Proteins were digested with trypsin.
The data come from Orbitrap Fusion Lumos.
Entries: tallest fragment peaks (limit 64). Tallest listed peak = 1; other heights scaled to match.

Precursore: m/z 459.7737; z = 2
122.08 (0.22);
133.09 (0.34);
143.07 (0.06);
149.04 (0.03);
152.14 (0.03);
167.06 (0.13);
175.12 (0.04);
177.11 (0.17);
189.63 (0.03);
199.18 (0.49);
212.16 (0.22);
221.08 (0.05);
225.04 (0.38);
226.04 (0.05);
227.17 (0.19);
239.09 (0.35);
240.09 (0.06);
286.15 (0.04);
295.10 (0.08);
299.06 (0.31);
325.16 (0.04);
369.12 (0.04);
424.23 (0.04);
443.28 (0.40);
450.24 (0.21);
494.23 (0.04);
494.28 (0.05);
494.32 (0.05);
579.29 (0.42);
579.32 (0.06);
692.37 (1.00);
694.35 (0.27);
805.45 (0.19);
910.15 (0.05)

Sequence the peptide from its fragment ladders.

With m/z 459.7737 and charge 2+, the precursor has a neutral mass of 917.533 Da.

The y series is read from the C-terminus and starts from water plus a proton (19.018):
y1 175.12: +156.10 = R
y3 450.24: +275.12 = maybe F + Q, or K + M(+15.99); order not shown
y4 579.29: +129.05 = E
y5 692.37: +113.08 = L/I
y6 805.45: +113.08 = L/I
Delta mass, final y ion to intact peptide (MH+): 113.09 = L/I

From these steps alone: LLLE[275.12 Da]R. Leu and Ile weigh the same, so both are written L.

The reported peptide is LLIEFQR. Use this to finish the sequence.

FQ weighs 275.127, for the gap of 275.12.
Peptide mass: 917.533 Da (calculated).

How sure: almost certain, 99%
Peak assignments:
ion	m/z
y1	175.12
a2	199.18
b2	227.17
y2-NH3	286.15
y3	450.24
y4	579.29
y5	692.37
y6	805.45